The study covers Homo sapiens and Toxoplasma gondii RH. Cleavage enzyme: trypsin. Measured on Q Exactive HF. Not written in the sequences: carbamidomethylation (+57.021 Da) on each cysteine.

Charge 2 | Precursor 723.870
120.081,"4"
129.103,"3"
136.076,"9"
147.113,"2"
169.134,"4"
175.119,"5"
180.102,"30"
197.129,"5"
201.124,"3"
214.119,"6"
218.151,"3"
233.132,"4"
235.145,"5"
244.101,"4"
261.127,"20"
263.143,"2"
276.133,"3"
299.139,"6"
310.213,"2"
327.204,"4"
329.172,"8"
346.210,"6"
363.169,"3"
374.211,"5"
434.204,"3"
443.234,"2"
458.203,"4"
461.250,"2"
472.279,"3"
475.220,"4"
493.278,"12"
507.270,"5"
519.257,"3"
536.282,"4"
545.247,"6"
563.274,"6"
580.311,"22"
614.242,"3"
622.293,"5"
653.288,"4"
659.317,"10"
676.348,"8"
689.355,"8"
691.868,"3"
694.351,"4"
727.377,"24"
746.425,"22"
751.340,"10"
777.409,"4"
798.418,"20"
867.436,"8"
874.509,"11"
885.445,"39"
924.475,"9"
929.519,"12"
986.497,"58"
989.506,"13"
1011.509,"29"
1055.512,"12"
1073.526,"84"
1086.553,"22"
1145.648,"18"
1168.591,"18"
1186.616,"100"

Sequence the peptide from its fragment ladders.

The precursor is at m/z 723.870, its charge is 2+, and its neutral mass is 1445.725 Da.

y fragments, read from the C-terminus, starting with one water and one proton (19.018):
y1 147.113: +128.095 = K
y2 218.151: +71.038 = A
y3 346.210: +128.059 = Q
y4 493.278: +147.068 = F
y5 580.311: +87.033 = S
y6 727.377: +147.066 = F
y7 798.418: +71.041 = A
y8 885.445: +87.027 = S
y9 986.497: +101.052 = T
y10 1073.526: +87.029 = S
y11 1186.616: +113.090 = L/I
From the last y ion to the intact peptide (MH+): 260.12 = perhaps L/I + M(+15.99), or P + Y (order unknown)

The b ladder begins at 1.007 (a proton) and is read from the N-terminus:
b2 261.127: +260.120 = perhaps L/I + M(+15.99), or P + Y (order unknown)
b3 374.211: +113.084 = L/I
b4 461.250: +87.039 = S
b(n) 867.436: +406.186 = a gap (residues unknown)

These steps get as far as (260.120 Da)LSTSAFSFQAK, leaving the gaps open. Any L could be I.

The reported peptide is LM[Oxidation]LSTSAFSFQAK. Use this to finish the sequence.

Gap 260.120 -> LM[Oxidation] (260.119)
Peptide mass: 1445.722 Da (calculated).

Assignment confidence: 0.99
Peak annotations: 147.11: y1, 218.15: y2, 346.21: y3, 493.28: y4, 580.31: y5, 727.38: y6, 798.42: y7, 885.45: y8, 443.23: y8++, 986.50: y9, 1073.53: y10, 1186.62: y11, 261.13: b2, 374.21: b3, 461.25: b4, 867.44: b8, 129.10: y1-H2O, 201.12: y2-NH3, 1055.51: y10-H2O, 1168.59: y11-H2O, 197.13: b2-CH4SO, 310.21: b3-CH4SO, 233.13: a2, 691.87: parent-CH4SO++, 276.13: int(FQ), 363.17: int(SFQ), 434.20: int(SFQA), 120.08: immonium F